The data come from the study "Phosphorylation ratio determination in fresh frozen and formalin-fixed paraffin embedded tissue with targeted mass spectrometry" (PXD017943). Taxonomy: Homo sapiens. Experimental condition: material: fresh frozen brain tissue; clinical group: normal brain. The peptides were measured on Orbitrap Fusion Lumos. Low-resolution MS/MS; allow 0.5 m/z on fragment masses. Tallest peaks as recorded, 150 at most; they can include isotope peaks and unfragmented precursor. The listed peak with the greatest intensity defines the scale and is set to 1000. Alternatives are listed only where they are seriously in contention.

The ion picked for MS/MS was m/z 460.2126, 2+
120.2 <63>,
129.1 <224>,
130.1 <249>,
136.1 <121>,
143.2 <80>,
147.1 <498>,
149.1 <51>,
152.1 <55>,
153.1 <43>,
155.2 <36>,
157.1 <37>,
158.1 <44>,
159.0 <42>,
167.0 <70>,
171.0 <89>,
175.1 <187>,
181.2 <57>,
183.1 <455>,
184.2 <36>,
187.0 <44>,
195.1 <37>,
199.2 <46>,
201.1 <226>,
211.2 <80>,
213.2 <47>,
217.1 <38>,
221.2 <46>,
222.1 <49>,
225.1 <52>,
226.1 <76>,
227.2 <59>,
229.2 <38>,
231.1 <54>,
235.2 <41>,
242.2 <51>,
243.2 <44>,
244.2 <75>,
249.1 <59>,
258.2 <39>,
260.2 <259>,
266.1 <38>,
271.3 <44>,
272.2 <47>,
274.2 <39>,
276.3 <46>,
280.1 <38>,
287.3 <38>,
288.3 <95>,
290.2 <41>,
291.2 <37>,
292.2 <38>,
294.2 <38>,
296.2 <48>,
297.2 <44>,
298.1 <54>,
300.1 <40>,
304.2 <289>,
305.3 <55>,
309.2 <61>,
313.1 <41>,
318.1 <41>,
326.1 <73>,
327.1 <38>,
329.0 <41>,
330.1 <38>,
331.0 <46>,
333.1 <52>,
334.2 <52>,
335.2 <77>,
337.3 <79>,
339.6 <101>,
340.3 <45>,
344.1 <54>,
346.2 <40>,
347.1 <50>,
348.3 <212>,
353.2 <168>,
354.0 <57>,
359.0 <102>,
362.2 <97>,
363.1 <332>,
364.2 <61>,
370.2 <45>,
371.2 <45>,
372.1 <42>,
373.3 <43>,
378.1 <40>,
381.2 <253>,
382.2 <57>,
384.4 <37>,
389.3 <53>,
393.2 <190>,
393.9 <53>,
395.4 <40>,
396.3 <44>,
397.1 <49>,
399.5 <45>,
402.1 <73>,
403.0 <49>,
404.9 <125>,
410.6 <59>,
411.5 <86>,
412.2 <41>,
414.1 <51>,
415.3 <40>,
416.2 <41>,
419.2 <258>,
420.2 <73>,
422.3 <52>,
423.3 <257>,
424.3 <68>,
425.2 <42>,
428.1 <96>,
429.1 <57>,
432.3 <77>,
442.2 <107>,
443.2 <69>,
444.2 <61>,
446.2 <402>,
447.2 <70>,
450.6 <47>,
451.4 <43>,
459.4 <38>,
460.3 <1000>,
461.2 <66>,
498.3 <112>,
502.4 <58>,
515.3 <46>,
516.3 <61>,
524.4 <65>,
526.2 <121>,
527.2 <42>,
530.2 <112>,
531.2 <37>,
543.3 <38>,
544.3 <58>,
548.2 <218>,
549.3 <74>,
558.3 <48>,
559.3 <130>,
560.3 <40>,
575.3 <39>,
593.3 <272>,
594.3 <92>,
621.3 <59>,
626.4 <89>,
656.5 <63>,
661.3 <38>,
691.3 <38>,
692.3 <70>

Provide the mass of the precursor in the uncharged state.
With 1.00728 as the proton mass, (m/z − 1.00728) × 2 = 918.411 Da.

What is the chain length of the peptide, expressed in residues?
The peptide is 7 residues long.

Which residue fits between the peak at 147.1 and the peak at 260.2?
The difference is 113.1, which corresponds to leucine or isoleucine (L/I), residue mass 113.1.

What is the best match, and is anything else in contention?
EVS[Phospho]TYIK
Estimated probability: 0.95

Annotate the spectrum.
{"147.1": "y1", "593.3": "y5-H3PO4", "260.2": "y2", "423.3": "y3", "201.1": "a2", "129.1": "y1-H2O", "136.1": "imm Y", "594.3": "y5-H3PO4 isotope", "211.2": "b2-H2O", "424.3": "y3 isotope", "524.4": "y4", "298.1": "b3-H3PO4", "378.1": "b3-H2O", "229.2": "b2", "691.3": "y5"}